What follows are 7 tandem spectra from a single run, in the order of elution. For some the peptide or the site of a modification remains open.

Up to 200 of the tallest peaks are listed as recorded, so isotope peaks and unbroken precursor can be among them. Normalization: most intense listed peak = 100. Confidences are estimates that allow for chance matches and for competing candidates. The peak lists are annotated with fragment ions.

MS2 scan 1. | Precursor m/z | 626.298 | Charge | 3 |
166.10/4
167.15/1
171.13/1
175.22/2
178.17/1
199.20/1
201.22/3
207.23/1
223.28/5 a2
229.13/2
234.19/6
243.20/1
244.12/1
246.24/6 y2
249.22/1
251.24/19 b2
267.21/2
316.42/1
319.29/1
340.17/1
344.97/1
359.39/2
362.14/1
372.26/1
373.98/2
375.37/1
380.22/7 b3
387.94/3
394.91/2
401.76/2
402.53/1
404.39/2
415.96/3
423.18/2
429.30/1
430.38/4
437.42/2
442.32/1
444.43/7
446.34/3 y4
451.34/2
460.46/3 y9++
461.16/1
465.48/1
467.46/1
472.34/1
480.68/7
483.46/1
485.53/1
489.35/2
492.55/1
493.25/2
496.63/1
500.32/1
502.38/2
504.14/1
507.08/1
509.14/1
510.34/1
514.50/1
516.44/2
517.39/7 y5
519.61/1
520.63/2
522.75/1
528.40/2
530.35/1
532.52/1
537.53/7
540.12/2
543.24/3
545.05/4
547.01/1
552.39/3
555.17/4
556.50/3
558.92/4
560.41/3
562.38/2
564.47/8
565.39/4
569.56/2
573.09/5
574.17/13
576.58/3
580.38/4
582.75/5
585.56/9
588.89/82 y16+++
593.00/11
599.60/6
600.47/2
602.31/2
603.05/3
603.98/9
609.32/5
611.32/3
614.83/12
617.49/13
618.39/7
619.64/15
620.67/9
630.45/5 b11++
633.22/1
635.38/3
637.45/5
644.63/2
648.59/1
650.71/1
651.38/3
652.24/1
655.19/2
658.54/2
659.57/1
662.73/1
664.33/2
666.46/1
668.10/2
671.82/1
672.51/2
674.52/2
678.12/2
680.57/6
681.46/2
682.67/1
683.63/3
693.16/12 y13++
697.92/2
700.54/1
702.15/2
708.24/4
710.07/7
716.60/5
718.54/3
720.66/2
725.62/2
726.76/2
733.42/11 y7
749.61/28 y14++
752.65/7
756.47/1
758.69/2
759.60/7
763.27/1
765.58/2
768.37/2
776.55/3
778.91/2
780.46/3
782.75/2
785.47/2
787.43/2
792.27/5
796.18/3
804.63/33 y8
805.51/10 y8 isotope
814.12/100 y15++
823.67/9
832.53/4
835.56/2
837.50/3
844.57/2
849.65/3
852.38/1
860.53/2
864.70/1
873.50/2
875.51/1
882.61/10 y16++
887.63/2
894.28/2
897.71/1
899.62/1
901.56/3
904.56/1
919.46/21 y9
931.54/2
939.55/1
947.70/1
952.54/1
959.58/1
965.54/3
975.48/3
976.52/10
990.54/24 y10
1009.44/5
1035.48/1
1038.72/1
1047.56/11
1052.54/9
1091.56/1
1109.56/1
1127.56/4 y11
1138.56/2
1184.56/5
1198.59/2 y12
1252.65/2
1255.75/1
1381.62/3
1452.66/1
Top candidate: LHELE[Carbamidomethyl]AHADADTAAEAR
How sure: 30%
Runners-up: LHELEAH[Carbamidomethyl]ADADTAAEAR (confidence 25%); LHELEAHAD[Carbamidomethyl]ADTAAEAR (confidence 15%)
Too few site-determining ions to place the modification firmly.
Precursor neutral mass: 1875.872 Da

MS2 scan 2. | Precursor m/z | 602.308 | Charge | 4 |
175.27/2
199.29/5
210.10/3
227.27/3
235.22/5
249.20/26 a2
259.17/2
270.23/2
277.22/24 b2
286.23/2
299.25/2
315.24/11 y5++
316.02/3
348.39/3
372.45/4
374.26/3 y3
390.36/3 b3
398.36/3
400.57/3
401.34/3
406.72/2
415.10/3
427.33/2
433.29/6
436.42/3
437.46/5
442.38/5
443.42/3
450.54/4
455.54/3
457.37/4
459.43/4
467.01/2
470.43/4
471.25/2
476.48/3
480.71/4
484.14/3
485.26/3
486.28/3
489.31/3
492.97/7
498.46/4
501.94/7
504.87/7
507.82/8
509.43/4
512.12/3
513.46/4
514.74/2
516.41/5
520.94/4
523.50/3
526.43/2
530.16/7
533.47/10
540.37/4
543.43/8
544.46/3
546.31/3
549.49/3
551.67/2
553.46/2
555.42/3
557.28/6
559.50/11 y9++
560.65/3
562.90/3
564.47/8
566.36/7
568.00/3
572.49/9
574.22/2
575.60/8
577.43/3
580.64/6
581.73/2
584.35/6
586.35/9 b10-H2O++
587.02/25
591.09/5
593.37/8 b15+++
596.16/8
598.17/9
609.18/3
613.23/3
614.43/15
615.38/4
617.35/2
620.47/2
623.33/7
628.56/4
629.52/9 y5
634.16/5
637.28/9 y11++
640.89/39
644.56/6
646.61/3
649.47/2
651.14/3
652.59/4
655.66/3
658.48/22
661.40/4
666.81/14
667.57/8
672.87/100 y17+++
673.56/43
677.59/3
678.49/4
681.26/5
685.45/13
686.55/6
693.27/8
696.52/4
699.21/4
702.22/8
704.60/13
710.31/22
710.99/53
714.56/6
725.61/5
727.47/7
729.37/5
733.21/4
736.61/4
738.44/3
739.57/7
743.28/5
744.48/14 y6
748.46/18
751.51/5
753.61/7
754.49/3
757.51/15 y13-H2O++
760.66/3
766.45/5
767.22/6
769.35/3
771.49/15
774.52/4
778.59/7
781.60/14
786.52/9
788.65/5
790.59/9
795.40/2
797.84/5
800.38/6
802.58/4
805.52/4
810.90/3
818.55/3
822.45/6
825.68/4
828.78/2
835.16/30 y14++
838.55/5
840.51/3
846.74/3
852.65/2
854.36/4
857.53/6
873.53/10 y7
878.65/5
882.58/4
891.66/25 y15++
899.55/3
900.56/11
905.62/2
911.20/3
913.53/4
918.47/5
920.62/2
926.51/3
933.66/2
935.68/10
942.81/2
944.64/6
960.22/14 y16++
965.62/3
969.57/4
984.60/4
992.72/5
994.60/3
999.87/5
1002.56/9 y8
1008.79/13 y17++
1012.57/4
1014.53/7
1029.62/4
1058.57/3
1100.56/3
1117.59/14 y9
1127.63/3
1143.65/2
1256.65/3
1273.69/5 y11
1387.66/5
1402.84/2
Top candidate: YLLPHLHEEGVDEEDVRINK with an M+1 precursor
How sure: 95%
Formula: C106H165N29O35; Intensity explained: 26%; Precursor neutral mass: 2405.203 Da (M+1 peak)

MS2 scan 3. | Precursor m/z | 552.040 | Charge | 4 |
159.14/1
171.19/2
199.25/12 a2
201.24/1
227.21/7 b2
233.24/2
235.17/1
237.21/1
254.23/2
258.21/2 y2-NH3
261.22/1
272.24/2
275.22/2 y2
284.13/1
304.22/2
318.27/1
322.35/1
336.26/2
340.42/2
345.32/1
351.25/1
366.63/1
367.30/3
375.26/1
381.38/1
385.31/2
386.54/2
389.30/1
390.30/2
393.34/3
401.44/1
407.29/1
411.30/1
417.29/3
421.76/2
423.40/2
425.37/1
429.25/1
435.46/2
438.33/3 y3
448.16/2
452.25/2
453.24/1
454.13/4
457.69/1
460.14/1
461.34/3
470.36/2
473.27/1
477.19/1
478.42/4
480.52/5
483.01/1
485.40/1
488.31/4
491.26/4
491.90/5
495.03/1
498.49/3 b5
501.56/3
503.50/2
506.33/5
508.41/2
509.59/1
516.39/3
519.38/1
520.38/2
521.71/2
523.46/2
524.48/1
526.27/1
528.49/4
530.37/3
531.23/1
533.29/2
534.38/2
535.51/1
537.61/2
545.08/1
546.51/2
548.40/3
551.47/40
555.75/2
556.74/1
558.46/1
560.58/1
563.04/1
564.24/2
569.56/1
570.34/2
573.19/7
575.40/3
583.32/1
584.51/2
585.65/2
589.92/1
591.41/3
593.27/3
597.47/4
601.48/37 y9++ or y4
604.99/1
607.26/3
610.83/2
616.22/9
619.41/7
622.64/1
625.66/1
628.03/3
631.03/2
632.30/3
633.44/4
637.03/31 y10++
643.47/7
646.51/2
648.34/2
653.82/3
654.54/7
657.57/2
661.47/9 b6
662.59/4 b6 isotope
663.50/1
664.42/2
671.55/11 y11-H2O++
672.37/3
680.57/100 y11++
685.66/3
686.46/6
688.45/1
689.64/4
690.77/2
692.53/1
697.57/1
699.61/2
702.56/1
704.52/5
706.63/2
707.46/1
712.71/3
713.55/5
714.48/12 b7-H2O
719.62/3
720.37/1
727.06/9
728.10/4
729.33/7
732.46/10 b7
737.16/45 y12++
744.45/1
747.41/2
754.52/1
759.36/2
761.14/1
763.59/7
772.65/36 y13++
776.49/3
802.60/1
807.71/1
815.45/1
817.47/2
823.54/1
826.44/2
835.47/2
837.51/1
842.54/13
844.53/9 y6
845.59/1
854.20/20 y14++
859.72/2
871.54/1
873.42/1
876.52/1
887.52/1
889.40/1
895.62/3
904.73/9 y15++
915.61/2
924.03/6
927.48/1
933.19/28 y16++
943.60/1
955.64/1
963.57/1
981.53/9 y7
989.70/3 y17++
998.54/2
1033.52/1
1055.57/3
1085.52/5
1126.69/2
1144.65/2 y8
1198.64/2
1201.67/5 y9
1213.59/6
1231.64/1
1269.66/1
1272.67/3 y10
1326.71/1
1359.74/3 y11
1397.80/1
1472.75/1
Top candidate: ILLGTYALSAGYHDKYYQK with an M+1 precursor
How sure: 99%
Formula: C104H154N24O29; Intensity explained: 48%; Precursor neutral mass: 2204.131 Da (M+1 peak)

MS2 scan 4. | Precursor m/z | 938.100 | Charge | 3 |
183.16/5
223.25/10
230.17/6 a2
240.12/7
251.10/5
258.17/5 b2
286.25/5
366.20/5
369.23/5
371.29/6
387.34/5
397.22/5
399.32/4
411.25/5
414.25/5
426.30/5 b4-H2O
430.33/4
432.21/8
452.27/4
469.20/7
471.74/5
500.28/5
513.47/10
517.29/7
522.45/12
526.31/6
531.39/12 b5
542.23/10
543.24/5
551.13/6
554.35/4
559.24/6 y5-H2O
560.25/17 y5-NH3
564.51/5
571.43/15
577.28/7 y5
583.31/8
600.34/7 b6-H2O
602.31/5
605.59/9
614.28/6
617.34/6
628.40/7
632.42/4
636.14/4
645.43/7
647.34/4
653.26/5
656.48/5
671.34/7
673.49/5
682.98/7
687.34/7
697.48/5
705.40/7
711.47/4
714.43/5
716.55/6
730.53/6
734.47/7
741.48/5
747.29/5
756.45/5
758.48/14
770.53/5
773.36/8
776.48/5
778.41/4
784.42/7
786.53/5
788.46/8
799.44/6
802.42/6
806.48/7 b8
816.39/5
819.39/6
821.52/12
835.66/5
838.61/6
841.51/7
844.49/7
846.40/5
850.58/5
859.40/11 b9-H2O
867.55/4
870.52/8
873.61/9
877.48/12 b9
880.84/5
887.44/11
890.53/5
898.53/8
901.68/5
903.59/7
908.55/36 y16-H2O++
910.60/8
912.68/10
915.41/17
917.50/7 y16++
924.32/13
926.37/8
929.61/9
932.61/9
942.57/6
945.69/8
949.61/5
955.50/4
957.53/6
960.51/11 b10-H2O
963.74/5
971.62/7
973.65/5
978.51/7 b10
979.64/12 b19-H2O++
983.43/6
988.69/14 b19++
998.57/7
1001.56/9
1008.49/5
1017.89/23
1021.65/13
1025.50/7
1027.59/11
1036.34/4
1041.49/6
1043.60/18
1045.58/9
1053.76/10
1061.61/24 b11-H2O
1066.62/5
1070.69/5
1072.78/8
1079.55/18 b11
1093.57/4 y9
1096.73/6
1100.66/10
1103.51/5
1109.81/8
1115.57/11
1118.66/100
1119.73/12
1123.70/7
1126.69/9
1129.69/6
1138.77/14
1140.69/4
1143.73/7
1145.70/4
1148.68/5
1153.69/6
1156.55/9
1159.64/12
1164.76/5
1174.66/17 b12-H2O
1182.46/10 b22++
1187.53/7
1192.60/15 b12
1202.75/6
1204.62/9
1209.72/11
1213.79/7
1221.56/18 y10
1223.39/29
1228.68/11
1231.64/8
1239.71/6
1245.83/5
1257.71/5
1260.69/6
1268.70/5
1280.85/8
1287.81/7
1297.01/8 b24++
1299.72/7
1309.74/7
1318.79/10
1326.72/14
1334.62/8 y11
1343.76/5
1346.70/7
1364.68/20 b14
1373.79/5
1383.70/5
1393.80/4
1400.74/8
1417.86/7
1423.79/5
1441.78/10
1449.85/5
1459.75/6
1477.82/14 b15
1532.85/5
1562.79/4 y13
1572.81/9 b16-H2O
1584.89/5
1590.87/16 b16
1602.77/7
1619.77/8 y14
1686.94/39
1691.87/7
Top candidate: EKADSSSTATTIGDLIKEQMQQNDNS with an M+1 precursor
How sure: 45%
Runners-up: EKADSSSTATTIGDLIKEQMQ[Deamidated]QNDNS (confidence 40%); EKADSSSTATTIGDLIKEQ[Deamidated]MQQNDNS (confidence 5%)
The extra dalton could be deamidation or an isotope peak.
Precursor neutral mass: 2811.278 Da (M+1 peak)

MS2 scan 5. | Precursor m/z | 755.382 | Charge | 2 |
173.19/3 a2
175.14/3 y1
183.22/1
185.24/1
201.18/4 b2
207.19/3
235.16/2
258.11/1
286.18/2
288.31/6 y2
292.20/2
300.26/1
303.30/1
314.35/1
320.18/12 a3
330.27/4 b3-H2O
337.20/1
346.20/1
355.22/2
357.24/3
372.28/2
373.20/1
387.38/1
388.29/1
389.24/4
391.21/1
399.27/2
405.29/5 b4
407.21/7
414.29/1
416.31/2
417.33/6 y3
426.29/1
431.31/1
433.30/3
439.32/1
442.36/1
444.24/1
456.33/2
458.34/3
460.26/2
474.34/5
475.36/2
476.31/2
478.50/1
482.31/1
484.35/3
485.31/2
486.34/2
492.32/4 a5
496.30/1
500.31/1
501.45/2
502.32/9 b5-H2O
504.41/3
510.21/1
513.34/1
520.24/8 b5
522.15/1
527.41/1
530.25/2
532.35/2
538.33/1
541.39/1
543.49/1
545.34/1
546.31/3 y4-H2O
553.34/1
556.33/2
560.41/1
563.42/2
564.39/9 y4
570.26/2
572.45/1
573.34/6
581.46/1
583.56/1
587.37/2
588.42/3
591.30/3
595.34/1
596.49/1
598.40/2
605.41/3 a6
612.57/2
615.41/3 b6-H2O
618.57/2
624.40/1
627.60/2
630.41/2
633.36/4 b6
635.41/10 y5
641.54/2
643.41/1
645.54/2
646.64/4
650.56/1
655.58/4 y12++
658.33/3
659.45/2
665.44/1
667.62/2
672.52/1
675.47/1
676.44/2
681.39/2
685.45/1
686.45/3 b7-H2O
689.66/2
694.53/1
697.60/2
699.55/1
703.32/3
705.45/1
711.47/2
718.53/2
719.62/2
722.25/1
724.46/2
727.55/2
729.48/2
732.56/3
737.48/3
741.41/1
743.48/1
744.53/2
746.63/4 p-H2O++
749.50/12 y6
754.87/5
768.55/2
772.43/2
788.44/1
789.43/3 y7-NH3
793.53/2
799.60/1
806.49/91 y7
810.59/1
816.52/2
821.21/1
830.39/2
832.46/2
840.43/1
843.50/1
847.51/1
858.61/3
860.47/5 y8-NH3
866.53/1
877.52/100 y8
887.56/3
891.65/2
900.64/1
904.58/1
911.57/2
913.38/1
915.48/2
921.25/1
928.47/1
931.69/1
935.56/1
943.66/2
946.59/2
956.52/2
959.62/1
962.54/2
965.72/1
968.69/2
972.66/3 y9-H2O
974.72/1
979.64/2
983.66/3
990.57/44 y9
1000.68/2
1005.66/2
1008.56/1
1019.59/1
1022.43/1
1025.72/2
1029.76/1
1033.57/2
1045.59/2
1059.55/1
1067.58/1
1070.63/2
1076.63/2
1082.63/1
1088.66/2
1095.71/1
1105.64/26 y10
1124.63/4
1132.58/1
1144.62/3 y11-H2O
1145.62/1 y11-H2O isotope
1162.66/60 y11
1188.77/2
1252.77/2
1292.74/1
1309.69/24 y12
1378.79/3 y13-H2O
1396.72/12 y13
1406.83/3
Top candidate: LSFGDLAGNAFEIR
How sure: 90%
Formula: C68H104N18O21; Intensity explained: 62%; Precursor neutral mass: 1508.749 Da

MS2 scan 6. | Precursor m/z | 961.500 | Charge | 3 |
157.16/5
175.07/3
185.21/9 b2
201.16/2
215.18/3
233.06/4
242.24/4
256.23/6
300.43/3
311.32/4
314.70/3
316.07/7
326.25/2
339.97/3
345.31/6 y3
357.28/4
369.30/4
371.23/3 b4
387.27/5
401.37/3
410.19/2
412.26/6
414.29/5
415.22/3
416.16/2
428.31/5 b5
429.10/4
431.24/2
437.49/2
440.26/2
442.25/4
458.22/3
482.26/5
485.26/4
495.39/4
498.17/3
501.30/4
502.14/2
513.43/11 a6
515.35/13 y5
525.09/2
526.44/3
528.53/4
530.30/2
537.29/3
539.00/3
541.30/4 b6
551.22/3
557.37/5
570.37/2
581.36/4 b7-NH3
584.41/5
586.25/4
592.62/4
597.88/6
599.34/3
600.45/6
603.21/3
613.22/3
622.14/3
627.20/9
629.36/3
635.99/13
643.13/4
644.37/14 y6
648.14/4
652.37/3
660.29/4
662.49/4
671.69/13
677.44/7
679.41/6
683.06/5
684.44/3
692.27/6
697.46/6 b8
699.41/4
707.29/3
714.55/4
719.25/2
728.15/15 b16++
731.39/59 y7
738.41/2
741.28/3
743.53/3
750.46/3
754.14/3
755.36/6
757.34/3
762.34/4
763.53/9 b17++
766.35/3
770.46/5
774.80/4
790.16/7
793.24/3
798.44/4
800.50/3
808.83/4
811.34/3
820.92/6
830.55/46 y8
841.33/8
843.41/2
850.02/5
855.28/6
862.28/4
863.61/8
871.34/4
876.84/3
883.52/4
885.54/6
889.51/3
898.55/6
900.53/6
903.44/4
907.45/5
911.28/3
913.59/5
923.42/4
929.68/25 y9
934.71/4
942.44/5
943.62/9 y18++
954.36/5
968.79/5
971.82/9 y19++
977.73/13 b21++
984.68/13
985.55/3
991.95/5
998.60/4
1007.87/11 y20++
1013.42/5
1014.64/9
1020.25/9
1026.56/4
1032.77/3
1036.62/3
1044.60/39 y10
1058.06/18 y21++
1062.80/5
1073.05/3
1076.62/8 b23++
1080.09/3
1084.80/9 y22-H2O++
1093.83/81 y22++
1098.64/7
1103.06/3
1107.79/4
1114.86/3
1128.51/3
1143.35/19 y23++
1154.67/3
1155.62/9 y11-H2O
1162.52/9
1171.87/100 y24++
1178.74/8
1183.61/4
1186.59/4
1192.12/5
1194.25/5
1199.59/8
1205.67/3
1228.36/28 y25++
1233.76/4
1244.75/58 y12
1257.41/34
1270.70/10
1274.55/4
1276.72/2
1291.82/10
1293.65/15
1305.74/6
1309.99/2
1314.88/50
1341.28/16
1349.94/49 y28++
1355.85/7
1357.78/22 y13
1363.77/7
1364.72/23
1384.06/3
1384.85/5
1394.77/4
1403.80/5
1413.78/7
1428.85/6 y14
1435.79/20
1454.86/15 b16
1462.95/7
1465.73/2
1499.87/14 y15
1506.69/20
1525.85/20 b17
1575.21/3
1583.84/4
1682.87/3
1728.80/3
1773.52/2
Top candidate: ALAN[Deamidated]GLGVATAGRDDAAIAEDVVSEVAAVR
How sure: 95%
Formula: C121H204N36O45; Intensity explained: 47%; Precursor neutral mass: 2881.478 Da

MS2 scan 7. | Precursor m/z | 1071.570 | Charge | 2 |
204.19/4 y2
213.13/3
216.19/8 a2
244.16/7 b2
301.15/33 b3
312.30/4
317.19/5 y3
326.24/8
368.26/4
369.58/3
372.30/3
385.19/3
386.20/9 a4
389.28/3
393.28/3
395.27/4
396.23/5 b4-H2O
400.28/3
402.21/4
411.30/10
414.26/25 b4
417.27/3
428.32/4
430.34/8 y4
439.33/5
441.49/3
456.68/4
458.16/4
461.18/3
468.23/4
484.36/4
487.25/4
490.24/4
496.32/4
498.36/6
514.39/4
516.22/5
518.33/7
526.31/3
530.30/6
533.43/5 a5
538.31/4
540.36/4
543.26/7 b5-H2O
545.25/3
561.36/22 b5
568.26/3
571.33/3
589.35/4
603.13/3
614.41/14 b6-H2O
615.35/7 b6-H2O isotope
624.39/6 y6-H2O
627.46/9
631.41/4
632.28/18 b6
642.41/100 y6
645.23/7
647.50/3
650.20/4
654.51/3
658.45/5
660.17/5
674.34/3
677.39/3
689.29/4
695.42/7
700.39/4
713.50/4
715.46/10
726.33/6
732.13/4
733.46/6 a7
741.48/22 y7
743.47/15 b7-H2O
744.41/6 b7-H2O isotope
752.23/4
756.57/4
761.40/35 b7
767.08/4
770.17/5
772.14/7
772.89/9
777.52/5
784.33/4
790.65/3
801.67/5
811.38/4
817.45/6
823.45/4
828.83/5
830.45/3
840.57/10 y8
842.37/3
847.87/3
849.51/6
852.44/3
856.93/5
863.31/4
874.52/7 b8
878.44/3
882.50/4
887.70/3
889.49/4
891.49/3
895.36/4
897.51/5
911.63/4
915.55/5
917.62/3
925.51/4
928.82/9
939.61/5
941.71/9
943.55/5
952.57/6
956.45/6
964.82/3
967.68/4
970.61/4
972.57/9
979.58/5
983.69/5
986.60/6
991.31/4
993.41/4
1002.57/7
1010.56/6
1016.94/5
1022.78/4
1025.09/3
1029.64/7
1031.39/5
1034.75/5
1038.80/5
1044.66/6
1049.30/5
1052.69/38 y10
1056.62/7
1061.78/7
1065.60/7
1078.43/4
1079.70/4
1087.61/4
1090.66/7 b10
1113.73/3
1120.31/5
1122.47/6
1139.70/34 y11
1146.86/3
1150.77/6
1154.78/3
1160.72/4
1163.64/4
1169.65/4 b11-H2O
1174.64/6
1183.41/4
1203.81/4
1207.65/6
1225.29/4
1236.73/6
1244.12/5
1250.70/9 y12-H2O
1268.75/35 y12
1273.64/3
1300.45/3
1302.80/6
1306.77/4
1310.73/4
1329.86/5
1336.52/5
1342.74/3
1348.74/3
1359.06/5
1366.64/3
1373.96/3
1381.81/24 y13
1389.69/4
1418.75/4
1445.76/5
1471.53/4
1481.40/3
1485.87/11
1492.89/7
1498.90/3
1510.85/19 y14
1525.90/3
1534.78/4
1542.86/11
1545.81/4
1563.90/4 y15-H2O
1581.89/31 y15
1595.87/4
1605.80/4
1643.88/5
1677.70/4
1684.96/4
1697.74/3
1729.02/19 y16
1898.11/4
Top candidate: [Carbamidomethyl]-SVGLFAEIESPDVVPDLIGK
How sure: 65%
Precursor neutral mass: 2141.125 Da

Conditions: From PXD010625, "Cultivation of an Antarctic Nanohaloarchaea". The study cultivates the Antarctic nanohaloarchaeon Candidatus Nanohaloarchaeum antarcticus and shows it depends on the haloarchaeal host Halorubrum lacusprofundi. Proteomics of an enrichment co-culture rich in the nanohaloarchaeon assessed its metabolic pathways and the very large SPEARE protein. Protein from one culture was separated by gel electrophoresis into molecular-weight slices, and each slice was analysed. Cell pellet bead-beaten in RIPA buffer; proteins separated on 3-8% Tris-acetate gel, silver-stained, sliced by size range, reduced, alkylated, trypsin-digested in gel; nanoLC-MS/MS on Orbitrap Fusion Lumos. Protease for the digest: trypsin. Instrument for these spectra: Orbitrap Fusion Lumos. The fragment scans are low resolution (about ±0.5 m/z).